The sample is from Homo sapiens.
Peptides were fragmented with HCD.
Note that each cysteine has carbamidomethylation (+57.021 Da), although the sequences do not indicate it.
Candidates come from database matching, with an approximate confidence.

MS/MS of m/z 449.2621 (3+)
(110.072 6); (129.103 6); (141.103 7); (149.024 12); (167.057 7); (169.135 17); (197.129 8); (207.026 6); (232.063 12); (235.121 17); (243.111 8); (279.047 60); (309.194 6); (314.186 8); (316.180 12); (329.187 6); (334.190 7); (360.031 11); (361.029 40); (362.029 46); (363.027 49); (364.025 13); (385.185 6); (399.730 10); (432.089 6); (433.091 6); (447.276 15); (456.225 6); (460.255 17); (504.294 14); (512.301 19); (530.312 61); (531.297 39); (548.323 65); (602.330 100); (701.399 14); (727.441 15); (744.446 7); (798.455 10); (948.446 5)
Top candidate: HPVLTPVAANQAK (confident)
Elemental formula: C60H100N18O17; Calculated mass: 1344.7514 Da; Share of listed intensity explained: 56%; Backbone bonds with an ion: 8 of 12; Stretches of unproven order: H1-P2, N10-K13
Assignments: 110.072 [imm. H] | 129.103 [y1-H2O] | 169.135 [int. PV-CO] | 197.129 [int. PV] | 235.121 [b2] | 243.111 [int. NQ] | 314.186 [b6-H2O++] | 316.180 [b3-H2O] | 329.187 [y3-NH3] | 334.190 [b3] | 385.185 [int. AANQ] | 399.730 [y8++] | 447.276 [b4] | 460.255 [y4] | 530.312 [b5-H2O] | 531.297 [y5] | 548.323 [b5] | 602.330 [y6] | 701.399 [y7] | 744.446 [b7] | 798.455 [y8]